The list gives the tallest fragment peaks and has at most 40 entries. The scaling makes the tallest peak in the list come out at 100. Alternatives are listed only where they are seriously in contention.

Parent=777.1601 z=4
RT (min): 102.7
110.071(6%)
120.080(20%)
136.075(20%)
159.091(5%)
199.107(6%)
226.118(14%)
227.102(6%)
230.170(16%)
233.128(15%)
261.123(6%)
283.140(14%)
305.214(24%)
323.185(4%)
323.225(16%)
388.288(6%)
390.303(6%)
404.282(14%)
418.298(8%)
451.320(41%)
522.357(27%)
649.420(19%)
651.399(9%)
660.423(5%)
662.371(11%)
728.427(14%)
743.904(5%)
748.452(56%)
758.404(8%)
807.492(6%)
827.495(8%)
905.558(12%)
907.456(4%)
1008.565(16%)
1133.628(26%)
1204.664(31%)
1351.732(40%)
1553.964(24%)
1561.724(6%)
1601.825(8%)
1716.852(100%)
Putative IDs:
  (tmtpro)-RGPFELEAFYSDPQGVPYPEAK(tmtpro) (prob. 0.99)
Modifications: a TMTpro tag on the N-terminus and a TMTpro tag on K22; Formula: C132[13C]14H215N29[15N]4O41; Error: +0.3 ppm; Source protein: Heat shock protein 105 kDa (Hsph1, Q61699); Protein positions: 437-458; Species: Mus musculus; Stretches of unproven order: R1-E7, Y10-S11, Q14-V16, P17-Y18
Assignments:
- imm(F), 120.080
- imm(Y), 136.075
- internal-PE-CO, 199.107
- internal-PQ, 226.118
- internal-PE, 227.102
- internal-PY-CO, 233.128
- internal-PY, 261.123
- internal-PQG, 283.140
- intact tag, 305.214
- y_1, 451.320
- y_2, 522.357
- y_3, 651.399
- y_4, 748.452
- b_13++, 907.456
- y_6, 1008.565
- b_7, 1133.628
- b_8, 1204.664
- b_9, 1351.732
- b_11, 1601.825
- b_12, 1716.852

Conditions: The biological material was derived from Mus musculus. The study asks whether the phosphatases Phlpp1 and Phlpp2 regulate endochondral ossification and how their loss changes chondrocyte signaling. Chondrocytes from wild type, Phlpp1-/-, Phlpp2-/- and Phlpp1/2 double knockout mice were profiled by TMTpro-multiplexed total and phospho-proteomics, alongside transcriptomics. Conditions of this sample: material: chondrocytes; extract: total protein (unenriched); fraction: 05. Enzyme used for proteolysis: trypsin. Analysis was carried out on Orbitrap Fusion Lumos.